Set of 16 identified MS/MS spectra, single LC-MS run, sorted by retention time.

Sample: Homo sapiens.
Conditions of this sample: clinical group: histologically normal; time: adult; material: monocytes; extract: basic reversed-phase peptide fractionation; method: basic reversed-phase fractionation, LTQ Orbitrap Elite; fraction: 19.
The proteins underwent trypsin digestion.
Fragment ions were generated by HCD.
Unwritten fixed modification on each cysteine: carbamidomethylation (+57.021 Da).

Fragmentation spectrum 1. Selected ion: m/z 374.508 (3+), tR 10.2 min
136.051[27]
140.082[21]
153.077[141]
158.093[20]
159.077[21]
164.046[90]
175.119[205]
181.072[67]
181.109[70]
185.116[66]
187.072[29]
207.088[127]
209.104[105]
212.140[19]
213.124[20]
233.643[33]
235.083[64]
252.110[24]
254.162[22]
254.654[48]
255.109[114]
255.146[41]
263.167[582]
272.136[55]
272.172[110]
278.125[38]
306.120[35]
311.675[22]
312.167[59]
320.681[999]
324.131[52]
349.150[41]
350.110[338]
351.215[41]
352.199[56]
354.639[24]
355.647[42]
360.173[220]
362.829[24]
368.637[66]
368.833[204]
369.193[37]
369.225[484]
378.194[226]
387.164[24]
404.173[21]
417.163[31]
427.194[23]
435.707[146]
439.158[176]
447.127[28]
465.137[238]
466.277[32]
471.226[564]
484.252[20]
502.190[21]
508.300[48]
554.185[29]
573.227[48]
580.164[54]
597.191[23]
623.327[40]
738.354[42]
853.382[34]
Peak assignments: 320.681 (y5++); 263.167 (y4++); 471.226 (y8++); 369.225 (y3); 378.194 (y6++); 175.119 (y1); 368.833 (precursor-NH3+++); 435.707 (y7++); 153.077 (a1); 272.172 (y2); 181.072 (b1); 185.116 (y3++); 368.637 (b6-NH3++); 312.167 (y5-NH3++); 352.199 (y3-NH3); 272.136 (int. DR); 508.300 (y4-NH3); 254.654 (y4-NH3++); 738.354 (y6-NH3); 351.215 (y3-H2O); 255.146 (y2-NH3); 623.327 (y5-NH3); 369.193 (y6-H2O++); 853.382 (y7-NH3); 417.163 (b7-NH3++); 187.072 (int. AD); 387.164 (int. DDR); 252.110 (b2); 597.191 (b5); 427.194 (y7-NH3++); 254.162 (y2-H2O); 311.675 (y5-H2O++); 159.077 (int. AD-CO); 502.190 (int. DDDR); 158.093 (y1-NH3)
Proposed peptide: [Carbamyl]-HADDDRPPR (confidence 99%)
Mods: carbamylation on the N-terminus; Monoisotopic mass: 1120.5010 Da; Backbone bonds with an ion: 8 of 8

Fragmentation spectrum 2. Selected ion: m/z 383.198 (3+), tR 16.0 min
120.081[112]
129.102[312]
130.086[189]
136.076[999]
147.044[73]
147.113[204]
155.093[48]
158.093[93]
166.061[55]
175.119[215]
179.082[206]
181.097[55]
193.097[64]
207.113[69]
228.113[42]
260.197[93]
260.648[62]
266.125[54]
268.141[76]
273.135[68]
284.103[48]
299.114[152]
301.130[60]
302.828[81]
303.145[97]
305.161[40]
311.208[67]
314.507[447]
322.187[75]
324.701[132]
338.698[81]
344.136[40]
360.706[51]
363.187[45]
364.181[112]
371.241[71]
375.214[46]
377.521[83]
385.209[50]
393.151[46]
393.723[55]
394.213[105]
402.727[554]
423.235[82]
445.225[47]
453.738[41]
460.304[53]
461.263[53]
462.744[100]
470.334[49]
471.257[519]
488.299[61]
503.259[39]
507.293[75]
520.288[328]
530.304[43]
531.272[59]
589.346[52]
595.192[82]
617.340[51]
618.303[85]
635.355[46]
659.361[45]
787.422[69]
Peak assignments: 136.076 (Y immonium); 402.727 (y6++); 471.257 (y7++); 314.507 (y7+++); 520.288 (y4); 175.119 (y1); 179.082 (a1); 120.081 (F immonium); 394.213 (y6-NH3++); 462.744 (y7-NH3++); 158.093 (y1-NH3); 377.521 (precursor-NH3+++); 423.235 (y3); 338.698 (y5++); 322.187 (y2); 787.422 (y6-NH3); 260.648 (y4++); 393.723 (y6-H2O++); 266.125 (int. HQ); 659.361 (y5-NH3); 305.161 (y2-NH3); 344.136 (b2); 503.259 (y4-NH3)
Proposed peptide: [Carbamyl]-YHQRPTFR (confidence 99%)
Mods: carbamylation on the N-terminus; Monoisotopic mass: 1146.5683 Da; Backbone bonds with an ion: 7 of 7

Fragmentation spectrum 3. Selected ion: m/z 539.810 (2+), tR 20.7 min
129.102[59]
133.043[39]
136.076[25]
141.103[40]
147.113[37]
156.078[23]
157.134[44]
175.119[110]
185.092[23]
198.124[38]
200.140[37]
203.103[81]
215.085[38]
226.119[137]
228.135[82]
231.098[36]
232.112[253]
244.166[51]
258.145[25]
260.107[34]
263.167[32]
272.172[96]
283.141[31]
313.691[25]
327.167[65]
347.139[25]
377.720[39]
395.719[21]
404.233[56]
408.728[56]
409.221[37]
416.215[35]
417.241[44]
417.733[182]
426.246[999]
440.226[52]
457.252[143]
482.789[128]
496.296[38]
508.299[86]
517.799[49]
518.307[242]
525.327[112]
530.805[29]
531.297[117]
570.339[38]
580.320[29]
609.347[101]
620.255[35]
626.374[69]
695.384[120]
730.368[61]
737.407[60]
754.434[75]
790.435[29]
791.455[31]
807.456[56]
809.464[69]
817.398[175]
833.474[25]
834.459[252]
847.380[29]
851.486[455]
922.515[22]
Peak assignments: 426.246 (y7++); 851.486 (y7); 834.459 (y7-NH3); 417.733 (y7-NH3++); 226.119 (int. PQ); 482.789 (y8++); 531.297 (precursor-NH3++); 525.327 (y4); 175.119 (y1); 609.347 (y5-NH3); 272.172 (y2); 508.299 (y4-NH3); 228.135 (b2); 754.434 (y6); 626.374 (y5); 327.167 (int. PQT); 737.407 (y6-NH3); 807.456 (b7); 417.241 (y7-H2O++); 377.720 (y6++); 198.124 (int. PQ-CO); 200.140 (a2); 263.167 (y4++); 530.805 (precursor-H2O++); 580.320 (int. PQTPR); 313.691 (y5++); 833.474 (y7-H2O); 395.719 (b7-NH3++)
Proposed peptide: [Carbamyl]-ALPQTPRPR (confidence 99%)
Mods: carbamylation on the N-terminus; Monoisotopic mass: 1077.6043 Da; Backbone bonds with an ion: 7 of 8

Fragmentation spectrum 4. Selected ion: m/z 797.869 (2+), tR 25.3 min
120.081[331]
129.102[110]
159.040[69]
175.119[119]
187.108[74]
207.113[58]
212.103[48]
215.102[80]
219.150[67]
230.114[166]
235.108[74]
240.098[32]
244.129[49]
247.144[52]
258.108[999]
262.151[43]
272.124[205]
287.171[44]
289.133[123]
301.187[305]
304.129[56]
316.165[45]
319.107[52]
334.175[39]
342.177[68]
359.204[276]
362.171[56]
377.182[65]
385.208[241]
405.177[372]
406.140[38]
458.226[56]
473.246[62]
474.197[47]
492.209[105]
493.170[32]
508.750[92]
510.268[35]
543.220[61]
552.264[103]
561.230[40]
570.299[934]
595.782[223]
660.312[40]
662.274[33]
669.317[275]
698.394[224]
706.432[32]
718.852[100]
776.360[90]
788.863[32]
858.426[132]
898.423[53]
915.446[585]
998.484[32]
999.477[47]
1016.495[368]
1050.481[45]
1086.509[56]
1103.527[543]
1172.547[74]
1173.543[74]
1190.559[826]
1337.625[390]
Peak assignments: 258.108 (b2); 570.299 (y5); 1190.559 (y11); 915.446 (y8); 1103.527 (y10); 1337.625 (y12); 405.177 (b3); 1016.495 (y9); 120.081 (F immonium); 359.204 (y3); 669.317 (y12++); 698.394 (y6); 595.782 (y11++); 230.114 (a2); 858.426 (y7); 289.133 (int. CK); 175.119 (y1); 492.209 (b4); 552.264 (y10++); 718.852 (y13++); 508.750 (y9++); 1173.543 (y11-H2O isotope); 235.108 (int. FS); 1172.547 (y11-H2O); 159.040 (b1); 342.177 (y3-NH3); 219.150 (int. VF-CO); 377.182 (a3); 473.246 (y4); 207.113 (int. FS-CO); 458.226 (y8++); 1086.509 (y10-NH3); 898.423 (y8-NH3); 319.107 (int. TGC); 247.144 (int. VF); 212.103 (int. PN); 999.477 (y9-NH3); 474.197 (b4-H2O); 316.165 (int. VFS-H2O); 262.151 (y2); 660.312 (y12-H2O++); 561.230 (b5-H2O); 334.175 (int. VFS); 406.140 (int. STGC); 662.274 (b6-H2O); 788.863 (precursor-H2O++); 998.484 (y9-H2O); 240.098 (b2-H2O)
Proposed peptide: [Carbamyl]-DVFSSTGCKPNPSR (confidence 99%)
Mods: carbamylation on the N-terminus; Monoisotopic mass: 1593.7206 Da; Backbone bonds with an ion: 13 of 13

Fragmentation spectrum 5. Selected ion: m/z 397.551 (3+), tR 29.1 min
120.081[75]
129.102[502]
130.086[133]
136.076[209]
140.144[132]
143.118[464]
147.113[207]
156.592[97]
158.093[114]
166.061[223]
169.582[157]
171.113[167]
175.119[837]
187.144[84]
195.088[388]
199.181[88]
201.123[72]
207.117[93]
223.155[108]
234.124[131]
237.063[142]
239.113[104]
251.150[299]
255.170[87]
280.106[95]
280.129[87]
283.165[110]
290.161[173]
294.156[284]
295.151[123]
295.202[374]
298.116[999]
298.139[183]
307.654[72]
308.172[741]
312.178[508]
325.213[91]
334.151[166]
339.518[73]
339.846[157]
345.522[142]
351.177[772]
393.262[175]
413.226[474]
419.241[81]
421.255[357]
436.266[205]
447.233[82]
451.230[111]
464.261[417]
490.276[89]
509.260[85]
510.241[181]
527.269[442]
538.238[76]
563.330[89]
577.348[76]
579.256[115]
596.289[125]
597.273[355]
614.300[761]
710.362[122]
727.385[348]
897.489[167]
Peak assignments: 175.119 (y1); 351.177 (b3); 614.300 (y5); 308.172 (int. HGI); 312.178 (y2); 129.102 (a1); 413.226 (y3); 143.118 (int. GI-CO); 527.269 (y4); 464.261 (b4); 195.088 (int. HG); 421.255 (int. HGIL); 597.273 (y5-NH3); 727.385 (y6); 294.156 (b2); 436.266 (a4); 510.241 (y4-NH3); 171.113 (int. GI); 897.489 (y8); 345.522 (y9+++); 596.289 (y5-H2O); 295.151 (y2-NH3); 710.362 (y6-NH3); 158.093 (y1-NH3); 239.113 (int. TH); 156.592 (y2++); 207.117 (y3++); 509.260 (y4-H2O); 577.348 (b5); 201.123 (int. LS); 307.654 (y5++)
Proposed peptide: [Carbamyl]-IHGILSNTHR (confidence 99%)
Mods: carbamylation on the N-terminus; Monoisotopic mass: 1189.6316 Da; Backbone bonds with an ion: 9 of 9

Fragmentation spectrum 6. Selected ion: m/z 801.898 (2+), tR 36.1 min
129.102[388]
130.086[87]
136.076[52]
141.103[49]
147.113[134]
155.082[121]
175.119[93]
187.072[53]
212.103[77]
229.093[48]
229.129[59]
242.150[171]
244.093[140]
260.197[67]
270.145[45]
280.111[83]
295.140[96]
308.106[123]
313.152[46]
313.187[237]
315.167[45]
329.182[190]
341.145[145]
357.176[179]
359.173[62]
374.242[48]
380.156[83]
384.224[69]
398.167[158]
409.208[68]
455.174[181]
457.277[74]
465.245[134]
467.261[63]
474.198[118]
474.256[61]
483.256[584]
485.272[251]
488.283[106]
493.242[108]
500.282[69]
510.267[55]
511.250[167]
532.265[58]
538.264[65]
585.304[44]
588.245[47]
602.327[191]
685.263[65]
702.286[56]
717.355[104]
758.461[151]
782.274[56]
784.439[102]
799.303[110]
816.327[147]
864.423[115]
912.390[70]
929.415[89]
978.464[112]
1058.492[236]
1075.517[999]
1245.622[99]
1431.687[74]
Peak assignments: 1075.517 (y9); 129.102 (y1-H2O); 1058.492 (y9-NH3); 602.327 (y5); 357.176 (int. GEGL); 511.250 (b5-NH3); 398.167 (b4-NH3); 341.145 (b3-NH3); 244.093 (int. GEG); 147.113 (y1); 474.198 (int. PNFD); 864.423 (y7); 978.464 (y8); 488.283 (y4); 717.355 (y6); 1245.622 (y11); 130.086 (y1-NH3); 212.103 (b2-NH3); 1431.687 (y13); 260.197 (y2); 538.264 (y9++); 359.173 (int. PNF); 229.129 (b2); 702.286 (int. PNFDNN); 510.267 (b5-H2O); 374.242 (y3); 588.245 (int. PNFDN); 585.304 (y5-NH3)
Proposed peptide: [Carbamyl]-KGEGLPNFDNNNIK (confidence 99%)
Mods: carbamylation on the N-terminus; Monoisotopic mass: 1601.7798 Da; Backbone bonds with an ion: 12 of 13

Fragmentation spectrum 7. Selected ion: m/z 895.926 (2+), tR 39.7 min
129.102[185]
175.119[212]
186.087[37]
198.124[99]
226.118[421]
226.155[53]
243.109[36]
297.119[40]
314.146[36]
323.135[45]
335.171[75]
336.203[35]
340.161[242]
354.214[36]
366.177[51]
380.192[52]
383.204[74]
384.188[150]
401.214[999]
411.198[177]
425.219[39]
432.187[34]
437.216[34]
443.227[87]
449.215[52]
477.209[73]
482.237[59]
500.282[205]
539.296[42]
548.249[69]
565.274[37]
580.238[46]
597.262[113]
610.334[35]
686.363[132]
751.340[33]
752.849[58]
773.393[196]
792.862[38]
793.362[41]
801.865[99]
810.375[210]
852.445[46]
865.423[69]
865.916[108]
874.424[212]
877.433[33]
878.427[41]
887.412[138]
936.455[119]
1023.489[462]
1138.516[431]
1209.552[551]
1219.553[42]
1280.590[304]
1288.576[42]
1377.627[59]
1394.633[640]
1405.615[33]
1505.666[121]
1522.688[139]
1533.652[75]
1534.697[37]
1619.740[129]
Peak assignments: 401.214 (y3); 1394.633 (y12); 1209.552 (y10); 1023.489 (y8); 1138.516 (y9); 226.118 (int. PQ); 1280.590 (y11); 340.161 (int. PQN); 175.119 (y1); 810.375 (y14++); 500.282 (y4); 773.393 (y6); 411.198 (int. PQNA); 384.188 (y3-NH3); 1522.688 (y13); 887.412 (precursor-NH3++); 686.363 (y5); 1619.740 (y14); 1505.666 (y13-NH3); 936.455 (y7); 597.262 (int. PQNAAD); 198.124 (int. PQ-CO); 801.865 (y14-NH3++); 383.204 (y3-H2O); 482.237 (int. PQNAA); 752.849 (y13-H2O++); 380.192 (b3-NH3); 565.274 (b5-NH3); 186.087 (int. NA); 243.109 (int. QN); 314.146 (int. QNA); 751.340 (b7-NH3)
Proposed peptide: [Carbamyl]-KPQNAADSYSWVPER (confidence 99%)
Mods: carbamylation on the N-terminus; Monoisotopic mass: 1789.8384 Da; Backbone bonds with an ion: 13 of 14

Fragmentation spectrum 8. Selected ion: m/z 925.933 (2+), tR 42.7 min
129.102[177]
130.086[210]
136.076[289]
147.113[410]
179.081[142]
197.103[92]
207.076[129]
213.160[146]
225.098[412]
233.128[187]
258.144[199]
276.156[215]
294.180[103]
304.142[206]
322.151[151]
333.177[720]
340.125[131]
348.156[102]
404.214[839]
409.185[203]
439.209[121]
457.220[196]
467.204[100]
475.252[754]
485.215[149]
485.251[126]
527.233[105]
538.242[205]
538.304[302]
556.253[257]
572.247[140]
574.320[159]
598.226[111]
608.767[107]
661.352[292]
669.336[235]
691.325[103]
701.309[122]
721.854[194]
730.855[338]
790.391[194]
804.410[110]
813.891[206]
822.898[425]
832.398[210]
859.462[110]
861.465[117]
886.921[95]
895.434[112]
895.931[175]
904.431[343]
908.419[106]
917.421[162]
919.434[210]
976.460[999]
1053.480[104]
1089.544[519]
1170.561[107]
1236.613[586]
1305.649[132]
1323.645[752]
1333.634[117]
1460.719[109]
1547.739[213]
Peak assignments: 976.460 (y10); 404.214 (y4); 475.252 (y5); 1323.645 (y13); 333.177 (y3); 1236.613 (y12); 1089.544 (y11); 822.898 (y16++); 225.098 (int. SH); 147.113 (y1); 730.855 (y14++); 661.352 (y7); 136.076 (Y immonium); 556.253 (int. PSHSF); 669.336 (int. PSHSFI); 276.156 (y2); 1547.739 (y15); 130.086 (y1-NH3); 919.434 (y9); 813.891 (y16-H2O++); 304.142 (int. PSH-H2O); 409.185 (int. PSHS); 258.144 (y2-H2O); 721.854 (y14-H2O++); 790.391 (y8); 129.102 (y1-H2O); 917.421 (precursor-NH3++); 574.320 (y6); 322.151 (int. PSH); 179.081 (a1); 207.076 (b1); 485.251 (int. HSFI); 197.103 (int. SH-CO)
Proposed peptide: [Carbamyl]-YPSHSFIGEESVAAGEK (confidence 99%)
Mods: carbamylation on the N-terminus; Monoisotopic mass: 1849.8483 Da; Backbone bonds with an ion: 16 of 16

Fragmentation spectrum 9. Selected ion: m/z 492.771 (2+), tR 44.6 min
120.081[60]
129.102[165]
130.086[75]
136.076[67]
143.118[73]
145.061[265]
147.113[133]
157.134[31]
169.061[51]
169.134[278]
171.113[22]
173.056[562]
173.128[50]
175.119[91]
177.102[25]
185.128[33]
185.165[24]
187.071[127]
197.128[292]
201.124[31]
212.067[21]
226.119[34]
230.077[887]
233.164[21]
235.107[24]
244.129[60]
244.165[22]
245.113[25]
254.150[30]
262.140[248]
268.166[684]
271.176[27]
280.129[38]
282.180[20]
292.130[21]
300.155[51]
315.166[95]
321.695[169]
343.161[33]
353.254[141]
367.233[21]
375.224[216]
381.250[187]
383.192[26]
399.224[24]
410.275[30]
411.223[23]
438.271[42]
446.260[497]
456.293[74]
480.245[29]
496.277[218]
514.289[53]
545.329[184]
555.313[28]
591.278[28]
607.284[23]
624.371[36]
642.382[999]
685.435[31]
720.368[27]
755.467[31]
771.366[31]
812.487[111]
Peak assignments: 642.382 (y6); 230.077 (b2); 268.166 (int. GLP); 173.056 (b1); 446.260 (y4); 197.128 (int. PV); 169.134 (int. PV-CO); 145.061 (a1); 262.140 (y2); 496.277 (int. PVALD); 375.224 (y3); 381.250 (int. LPVA); 545.329 (y5); 321.695 (y6++); 129.102 (y1-H2O); 147.113 (y1); 812.487 (y8); 315.166 (a3); 130.086 (y1-NH3); 143.118 (int. GL-CO); 244.129 (y2-H2O); 300.155 (int. ALD); 624.371 (y6-H2O); 343.161 (b3); 185.128 (int. AL); 755.467 (y7); 157.134 (int. AL-CO); 245.113 (y2-NH3); 399.224 (int. VALD); 171.113 (int. GL); 367.233 (int. GLPV); 212.067 (b2-H2O)
Proposed peptide: [Carbamyl]-EGLPVALDK (confidence 99%)
Mods: carbamylation on the N-terminus; Monoisotopic mass: 983.5288 Da; Backbone bonds with an ion: 8 of 8

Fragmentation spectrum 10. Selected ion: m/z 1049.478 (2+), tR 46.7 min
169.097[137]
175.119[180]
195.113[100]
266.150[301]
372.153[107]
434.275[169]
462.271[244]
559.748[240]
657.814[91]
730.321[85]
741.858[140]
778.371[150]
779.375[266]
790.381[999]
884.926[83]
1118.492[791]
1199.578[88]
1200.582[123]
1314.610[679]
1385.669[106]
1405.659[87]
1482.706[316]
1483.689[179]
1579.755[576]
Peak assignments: 790.381 (y13++); 1118.492 (y8); 1314.610 (y10); 1579.755 (y13); 1482.706 (b14); 266.150 (int. PPA); 462.271 (int. PPAPV); 175.119 (y1); 741.858 (y12++); 169.097 (int. PA); 372.153 (b4-H2O); 1385.669 (y11); 195.113 (int. PP); 657.814 (y10++); 730.321 (y5)
Proposed peptide: [Carbamyl]-STGTEPPAPVPYQNYYDR (confidence 90%)
Mods: carbamylation on the N-terminus; Monoisotopic mass: 2096.9439 Da; Backbone bonds with an ion: 8 of 17

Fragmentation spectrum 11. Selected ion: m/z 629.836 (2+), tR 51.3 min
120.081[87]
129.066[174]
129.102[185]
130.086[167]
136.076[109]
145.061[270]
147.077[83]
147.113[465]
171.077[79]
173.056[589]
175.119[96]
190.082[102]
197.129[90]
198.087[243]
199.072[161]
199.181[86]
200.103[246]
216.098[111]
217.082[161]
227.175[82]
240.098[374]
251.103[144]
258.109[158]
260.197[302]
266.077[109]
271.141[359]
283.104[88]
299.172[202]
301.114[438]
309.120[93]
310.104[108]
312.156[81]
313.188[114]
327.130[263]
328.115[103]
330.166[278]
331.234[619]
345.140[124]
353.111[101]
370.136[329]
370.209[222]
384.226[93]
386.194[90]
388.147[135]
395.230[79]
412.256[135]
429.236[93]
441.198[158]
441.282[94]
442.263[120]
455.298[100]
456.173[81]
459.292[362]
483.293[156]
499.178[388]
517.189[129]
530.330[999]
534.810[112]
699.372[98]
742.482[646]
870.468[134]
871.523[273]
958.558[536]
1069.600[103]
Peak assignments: 530.330 (y5); 742.482 (y7); 331.234 (y3); 173.056 (b1); 958.558 (y9); 147.113 (y1); 301.114 (b2); 499.178 (b4-H2O); 459.292 (y4); 271.141 (int. AQA); 370.136 (b3-H2O); 260.197 (y2); 330.166 (int. SEL); 871.523 (y8); 145.061 (a1); 327.130 (int. QSE-H2O); 200.103 (int. AQ); 198.087 (int. QS-H2O); 370.209 (int. VAQA); 299.172 (int. VAQ); 129.102 (y1-H2O); 130.086 (y1-NH3); 217.082 (int. SE); 199.072 (int. SE-H2O); 412.256 (int. LVAQ); 388.147 (b3); 517.189 (b4); 345.140 (int. QSE); 442.263 (y4-NH3); 313.188 (int. QAL); 534.810 (y10-H2O++); 216.098 (int. QS); 441.282 (y4-H2O); 384.226 (int. AQAL); 429.236 (int. SELV); 283.104 (b2-H2O); 312.156 (int. SEL-H2O)
Proposed peptide: [Carbamyl]-EQSELVAQALK (confidence 99%)
Mods: carbamylation on the N-terminus; Monoisotopic mass: 1257.6565 Da; Backbone bonds with an ion: 9 of 10

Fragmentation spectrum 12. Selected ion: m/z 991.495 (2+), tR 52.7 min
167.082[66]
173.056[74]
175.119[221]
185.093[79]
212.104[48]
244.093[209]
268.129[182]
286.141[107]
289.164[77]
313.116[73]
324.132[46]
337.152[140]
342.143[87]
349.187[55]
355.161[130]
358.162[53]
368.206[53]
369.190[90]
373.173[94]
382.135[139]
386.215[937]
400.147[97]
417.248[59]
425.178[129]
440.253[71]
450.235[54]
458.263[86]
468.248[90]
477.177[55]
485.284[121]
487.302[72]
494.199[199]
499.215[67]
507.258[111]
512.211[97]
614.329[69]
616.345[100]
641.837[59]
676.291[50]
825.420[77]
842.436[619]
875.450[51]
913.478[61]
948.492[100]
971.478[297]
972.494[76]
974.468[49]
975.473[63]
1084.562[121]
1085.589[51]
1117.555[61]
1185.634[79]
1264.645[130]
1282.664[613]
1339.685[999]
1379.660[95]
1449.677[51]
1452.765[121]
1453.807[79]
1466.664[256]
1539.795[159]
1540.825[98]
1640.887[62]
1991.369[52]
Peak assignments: 1339.685 (y12); 842.436 (y7); 1282.664 (y11); 971.478 (y8); 175.119 (y1); 268.129 (int. PST-H2O); 1539.795 (y14); 1264.645 (y11-H2O); 425.178 (b4-H2O); 1084.562 (y9); 1452.765 (y13); 286.141 (int. PST); 616.345 (y5); 512.211 (b5-H2O); 373.173 (int. PSTS); 342.143 (b3); 185.093 (int. PS); 1185.634 (y10); 825.420 (y7-NH3); 289.164 (y2); 487.302 (y4); 167.082 (int. PS-H2O); 641.837 (y11++); 358.162 (int. EEV); 324.132 (b3-H2O)
Proposed peptide: [Carbamyl]-NPSTSLGPTLEPEEVVNR (confidence 99%)
Mods: carbamylation on the N-terminus; Monoisotopic mass: 1980.9752 Da; Backbone bonds with an ion: 13 of 17

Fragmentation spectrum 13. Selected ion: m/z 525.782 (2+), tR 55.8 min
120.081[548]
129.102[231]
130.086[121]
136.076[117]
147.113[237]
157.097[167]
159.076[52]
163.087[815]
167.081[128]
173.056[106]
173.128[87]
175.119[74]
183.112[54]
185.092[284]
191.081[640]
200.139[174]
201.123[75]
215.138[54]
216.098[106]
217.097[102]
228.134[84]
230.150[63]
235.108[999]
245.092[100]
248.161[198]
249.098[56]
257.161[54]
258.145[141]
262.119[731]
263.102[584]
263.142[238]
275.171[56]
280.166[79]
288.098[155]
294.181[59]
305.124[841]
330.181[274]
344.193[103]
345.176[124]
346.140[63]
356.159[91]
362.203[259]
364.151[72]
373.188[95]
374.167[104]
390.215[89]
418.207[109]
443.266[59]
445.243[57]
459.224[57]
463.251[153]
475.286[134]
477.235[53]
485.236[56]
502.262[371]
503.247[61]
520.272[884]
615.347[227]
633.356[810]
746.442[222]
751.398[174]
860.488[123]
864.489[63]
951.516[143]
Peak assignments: 520.272 (y5); 305.124 (b2); 163.087 (a1); 633.356 (y6); 191.081 (b1); 120.081 (F immonium); 502.262 (y5-H2O); 362.203 (y3); 147.113 (y1); 129.102 (y1-H2O); 615.347 (y6-H2O); 746.442 (y7); 248.161 (y2); 200.139 (int. NI-CO); 288.098 (b2-NH3); 463.251 (y4); 345.176 (y3-NH3); 860.488 (y8); 130.086 (y1-NH3); 418.207 (b3); 216.098 (int. TN); 374.167 (int. GTNT); 344.193 (y3-H2O); 390.215 (a3); 228.134 (int. NI); 230.150 (y2-H2O); 503.247 (y5-NH3); 445.243 (y4-H2O); 159.076 (int. GT)
Proposed peptide: [Carbamyl]-FNILGTNTK (confidence 99%)
Mods: carbamylation on the N-terminus; Monoisotopic mass: 1049.5506 Da; Backbone bonds with an ion: 8 of 8

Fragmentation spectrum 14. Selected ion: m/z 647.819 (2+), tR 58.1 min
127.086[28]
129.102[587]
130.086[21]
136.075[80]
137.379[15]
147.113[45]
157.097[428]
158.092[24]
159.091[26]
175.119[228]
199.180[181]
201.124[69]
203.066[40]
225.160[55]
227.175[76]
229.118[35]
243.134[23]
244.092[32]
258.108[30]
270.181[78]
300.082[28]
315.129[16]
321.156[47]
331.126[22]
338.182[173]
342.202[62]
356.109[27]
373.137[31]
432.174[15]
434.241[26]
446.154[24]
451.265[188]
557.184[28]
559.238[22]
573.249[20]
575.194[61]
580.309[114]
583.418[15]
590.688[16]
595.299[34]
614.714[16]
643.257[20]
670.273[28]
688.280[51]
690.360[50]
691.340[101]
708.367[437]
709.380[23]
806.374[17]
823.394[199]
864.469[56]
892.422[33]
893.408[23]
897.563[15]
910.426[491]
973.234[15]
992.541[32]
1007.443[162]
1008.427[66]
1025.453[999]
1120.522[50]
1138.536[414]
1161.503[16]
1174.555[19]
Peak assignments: 1025.453 (y8); 129.102 (a1); 910.426 (y7); 708.367 (y5); 157.097 (b1); 1138.536 (y9); 175.119 (y1); 823.394 (y6); 451.265 (y3); 338.182 (y2); 1007.443 (y8-H2O); 580.309 (y4); 691.340 (y5-NH3); 136.075 (Y immonium); 270.181 (b2); 201.124 (int. LD-CO); 1008.427 (y8-NH3); 1120.522 (b9); 690.360 (y5-H2O); 321.156 (y2-NH3); 203.066 (int. DS); 229.118 (int. LD); 892.422 (y7-H2O); 244.092 (int. DQ); 373.137 (int. DQE); 258.108 (int. QE); 434.241 (y3-NH3); 446.154 (int. DSDQ); 158.092 (y1-NH3); 243.134 (int. EL); 331.126 (int. SDQ); 806.374 (y6-NH3)
Proposed peptide: [Carbamyl]-LLDSDQELYR (confidence 99%)
Mods: carbamylation on the N-terminus; Monoisotopic mass: 1293.6201 Da; Backbone bonds with an ion: 9 of 9

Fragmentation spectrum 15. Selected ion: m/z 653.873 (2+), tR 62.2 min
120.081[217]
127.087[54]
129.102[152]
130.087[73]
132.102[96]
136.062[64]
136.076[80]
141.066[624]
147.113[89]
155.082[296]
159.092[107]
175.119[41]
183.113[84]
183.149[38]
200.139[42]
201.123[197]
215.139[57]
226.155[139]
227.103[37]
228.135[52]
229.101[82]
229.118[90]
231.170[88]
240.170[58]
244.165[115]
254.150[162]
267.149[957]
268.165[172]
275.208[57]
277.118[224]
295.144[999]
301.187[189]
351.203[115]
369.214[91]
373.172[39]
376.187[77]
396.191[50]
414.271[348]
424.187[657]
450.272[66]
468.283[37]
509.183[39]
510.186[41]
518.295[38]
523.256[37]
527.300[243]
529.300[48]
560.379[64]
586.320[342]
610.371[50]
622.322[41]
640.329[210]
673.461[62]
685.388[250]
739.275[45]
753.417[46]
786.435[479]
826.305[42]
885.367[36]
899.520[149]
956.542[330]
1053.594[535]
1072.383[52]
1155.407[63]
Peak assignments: 141.066 (b1); 1053.594 (y11); 786.435 (y8); 414.271 (y4); 586.320 (y6); 956.542 (y10); 155.082 (int. PG); 685.388 (y7); 527.300 (y11++); 201.123 (int. TV); 301.187 (y3); 268.165 (int. LPG); 254.150 (b2); 129.102 (y1-H2O); 899.520 (y9); 226.155 (a2); 244.165 (y2); 351.203 (b3); 369.214 (int. PGIT); 229.118 (int. DI); 147.113 (y1); 183.113 (int. TV-H2O); 130.087 (y1-NH3); 215.139 (int. IT); 127.087 (int. PG-CO); 529.300 (y5); 373.172 (int. TVGD); 518.295 (y11-H2O++); 468.283 (int. PGITV)
Proposed peptide: [Carbamyl]-PLPGITVGDIGPK (confidence 99%)
Mods: carbamylation on the N-terminus; Monoisotopic mass: 1305.7293 Da; Backbone bonds with an ion: 12 of 12

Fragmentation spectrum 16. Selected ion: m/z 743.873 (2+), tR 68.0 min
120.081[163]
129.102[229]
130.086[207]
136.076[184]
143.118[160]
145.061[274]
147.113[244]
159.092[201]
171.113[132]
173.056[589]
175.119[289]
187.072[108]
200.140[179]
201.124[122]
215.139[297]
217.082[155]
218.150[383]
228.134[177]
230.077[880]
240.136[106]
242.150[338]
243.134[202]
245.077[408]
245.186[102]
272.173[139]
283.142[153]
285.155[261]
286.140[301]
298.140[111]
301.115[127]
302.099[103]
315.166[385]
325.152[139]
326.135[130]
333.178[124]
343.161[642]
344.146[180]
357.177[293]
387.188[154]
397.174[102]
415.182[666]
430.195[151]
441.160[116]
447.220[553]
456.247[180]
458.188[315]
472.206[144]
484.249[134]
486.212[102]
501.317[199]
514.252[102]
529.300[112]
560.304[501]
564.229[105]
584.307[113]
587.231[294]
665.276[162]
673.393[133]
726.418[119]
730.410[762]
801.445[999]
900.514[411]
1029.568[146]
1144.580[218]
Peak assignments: 801.445 (y8); 230.077 (b2); 730.410 (y7); 415.182 (int. GLDE); 343.161 (b3); 173.056 (b1); 447.220 (y4); 560.304 (y5); 900.514 (y9); 245.077 (int. DE); 315.166 (a3); 218.150 (y2); 242.150 (int. AGI); 458.188 (b4); 286.140 (int. GLD); 587.231 (b5); 357.177 (int. EVAG); 145.061 (a1); 147.113 (y1); 129.102 (y1-H2O); 1144.580 (y11); 130.086 (y1-NH3); 456.247 (int. IIND); 344.146 (int. DEV); 200.140 (y2-H2O); 228.134 (int. IN); 143.118 (int. GL-CO); 217.082 (int. DE-CO); 430.195 (y4-NH3); 325.152 (b3-H2O); 673.393 (y6); 171.113 (int. GL); 326.135 (int. DEV-H2O); 301.115 (int. NDA); 333.178 (y3); 201.124 (y2-NH3); 187.072 (int. DA)
Proposed peptide: [Carbamyl]-EGLDEVAGIINDAK (confidence 99%)
Mods: carbamylation on the N-terminus; Monoisotopic mass: 1485.7311 Da; Backbone bonds with an ion: 13 of 13